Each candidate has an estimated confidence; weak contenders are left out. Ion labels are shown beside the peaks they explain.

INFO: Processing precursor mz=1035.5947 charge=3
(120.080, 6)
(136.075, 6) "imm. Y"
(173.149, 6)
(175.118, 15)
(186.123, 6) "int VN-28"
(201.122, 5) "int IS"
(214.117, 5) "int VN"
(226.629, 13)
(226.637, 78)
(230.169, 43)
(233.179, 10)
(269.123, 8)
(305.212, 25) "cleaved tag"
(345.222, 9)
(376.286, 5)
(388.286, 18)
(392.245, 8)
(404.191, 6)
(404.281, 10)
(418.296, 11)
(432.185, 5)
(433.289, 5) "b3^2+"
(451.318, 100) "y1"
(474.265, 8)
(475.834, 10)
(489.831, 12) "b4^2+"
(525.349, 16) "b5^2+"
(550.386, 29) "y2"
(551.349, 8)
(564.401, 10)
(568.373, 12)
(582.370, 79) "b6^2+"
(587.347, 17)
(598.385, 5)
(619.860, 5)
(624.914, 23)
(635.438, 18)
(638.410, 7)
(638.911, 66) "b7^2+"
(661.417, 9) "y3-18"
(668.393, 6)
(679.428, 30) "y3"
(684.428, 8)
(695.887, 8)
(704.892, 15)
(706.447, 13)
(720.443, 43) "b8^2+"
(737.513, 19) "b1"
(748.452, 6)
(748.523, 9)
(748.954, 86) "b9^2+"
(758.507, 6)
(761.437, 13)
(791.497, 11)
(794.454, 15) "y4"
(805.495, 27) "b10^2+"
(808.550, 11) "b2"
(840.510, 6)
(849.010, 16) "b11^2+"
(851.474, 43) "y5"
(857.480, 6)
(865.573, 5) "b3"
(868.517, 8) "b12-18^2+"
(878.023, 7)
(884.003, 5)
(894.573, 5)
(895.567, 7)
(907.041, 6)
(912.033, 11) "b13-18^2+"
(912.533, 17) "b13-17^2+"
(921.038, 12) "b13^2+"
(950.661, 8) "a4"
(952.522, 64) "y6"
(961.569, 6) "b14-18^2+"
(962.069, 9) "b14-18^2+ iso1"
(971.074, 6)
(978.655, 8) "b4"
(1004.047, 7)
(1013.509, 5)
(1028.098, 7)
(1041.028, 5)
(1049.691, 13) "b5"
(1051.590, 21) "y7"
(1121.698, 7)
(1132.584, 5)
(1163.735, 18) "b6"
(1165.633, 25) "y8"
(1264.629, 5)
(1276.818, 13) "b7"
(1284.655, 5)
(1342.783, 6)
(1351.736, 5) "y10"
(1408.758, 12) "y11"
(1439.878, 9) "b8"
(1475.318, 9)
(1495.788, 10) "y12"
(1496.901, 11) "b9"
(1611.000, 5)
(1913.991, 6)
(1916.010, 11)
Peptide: [TMTpro]-K[TMTpro]AGLANLYGISGSVNVTGDEVK[TMTpro] [99%]
Modified residues: a TMTpro tag on the N-terminus, a TMTpro tag on K1 and a TMTpro tag on K22
Molecular formula: C119[13C]21H233N29[15N]6O42
Error: -2.5 ppm
Intensity explained: 61%
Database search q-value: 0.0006
Protein match: Fructose-1,6-bisphosphatase isozyme 2 (Fbp2, P70695)
Taxon: Mus musculus

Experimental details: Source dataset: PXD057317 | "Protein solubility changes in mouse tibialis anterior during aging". The biological material was derived from Mus musculus. Sample conditions: material: tibialis anterior muscle; fraction: 30. Proteolytic enzyme: trypsin. The spectra come from Orbitrap Exploris 480, and fragmentation was by HCD.